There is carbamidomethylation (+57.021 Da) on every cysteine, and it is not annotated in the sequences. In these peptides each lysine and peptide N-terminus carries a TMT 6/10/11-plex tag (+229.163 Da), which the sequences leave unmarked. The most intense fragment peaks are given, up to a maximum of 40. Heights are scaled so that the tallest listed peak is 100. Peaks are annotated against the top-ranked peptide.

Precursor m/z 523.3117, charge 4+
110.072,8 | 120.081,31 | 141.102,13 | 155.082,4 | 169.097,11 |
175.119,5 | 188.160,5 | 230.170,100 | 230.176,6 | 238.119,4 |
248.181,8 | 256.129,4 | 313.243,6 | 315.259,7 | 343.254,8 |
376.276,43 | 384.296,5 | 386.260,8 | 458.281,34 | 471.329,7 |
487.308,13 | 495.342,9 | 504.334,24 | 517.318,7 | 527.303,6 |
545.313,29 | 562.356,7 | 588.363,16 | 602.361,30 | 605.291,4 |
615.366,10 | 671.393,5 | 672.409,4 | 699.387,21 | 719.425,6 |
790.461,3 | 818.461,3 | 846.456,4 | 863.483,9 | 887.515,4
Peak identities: 120.081 [imm. F] | 141.102 [internal PA-CO] | 155.082 [internal PG] | 169.097 [internal PA] | 230.170 [intact tag] | 238.119 [internal PAS-H2O] | 256.129 [internal PAS] | 315.259 [a1] | 343.254 [b1] | 376.276 [y1] | 458.281 [b2] | 487.308 [y2-NH3] | 504.334 [y2] | 517.318 [a3] | 527.303 [b3-H2O] | 545.313 [b3] | 562.356 [internal GFK] | 602.361 [b7^2+] | 615.366 [y3-NH3] | 671.393 [a5] | 699.387 [b5] | 719.425 [y4] | 790.461 [y5] | 818.461 [a6] | 846.456 [b6] | 887.515 [y6]
Top candidate: IDSPGFKPASQQK
Confidence in the match: very strong, 99%
Mods: only the fixed ones
Chemical formula: C86[13C]12H159N20[15N]3O26
Error: +1.8 ppm
Bonds covered: 10 of 12
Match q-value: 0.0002
Protein match: Tight junction protein 1 (TJP1, Q07157)
Precursor neutral mass: 2089.218 Da
Order not shown by the fragments: P4-G5, S10-Q11

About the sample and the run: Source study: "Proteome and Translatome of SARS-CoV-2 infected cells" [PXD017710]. The sample analysed here came from Homo sapiens. Proteins were digested with trypsin. Precursors were fragmented using HCD; instrument: Q Exactive HF.